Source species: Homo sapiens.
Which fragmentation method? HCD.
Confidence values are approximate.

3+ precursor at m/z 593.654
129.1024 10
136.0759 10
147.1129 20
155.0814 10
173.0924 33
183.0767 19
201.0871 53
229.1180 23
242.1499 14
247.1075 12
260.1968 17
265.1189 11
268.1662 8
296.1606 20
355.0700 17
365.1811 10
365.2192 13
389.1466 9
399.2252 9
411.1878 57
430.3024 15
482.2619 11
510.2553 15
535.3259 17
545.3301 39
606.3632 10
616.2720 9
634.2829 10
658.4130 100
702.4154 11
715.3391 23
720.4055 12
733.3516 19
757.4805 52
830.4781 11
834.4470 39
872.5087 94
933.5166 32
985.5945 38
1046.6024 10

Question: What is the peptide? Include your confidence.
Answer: EYGGLNVLVNNAAVAFK
Confidence in the match: very high, 99%

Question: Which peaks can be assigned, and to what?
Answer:
129.1024 → y1-H2O
136.0759 → imm. Y
147.1129 → y1
242.1499 → int. AAV
265.1189 → a2
268.1662 → y5++
365.2192 → y3
389.1466 → b4-H2O
535.3259 → y5
606.3632 → y6
616.2720 → b6-H2O
634.2829 → b6
715.3391 → b7-H2O
720.4055 → y7
733.3516 → b7
834.4470 → y8
933.5166 → y9
1046.6024 → y10

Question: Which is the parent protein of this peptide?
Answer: Carbonyl reductase [NADPH] 3 (CBR3, O75828), residues 80 to 96.

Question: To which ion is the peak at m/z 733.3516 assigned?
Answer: m/z: 733.3516 | Ion: b7 | Description: the first 7 residues (EYGGLNV), charge 1+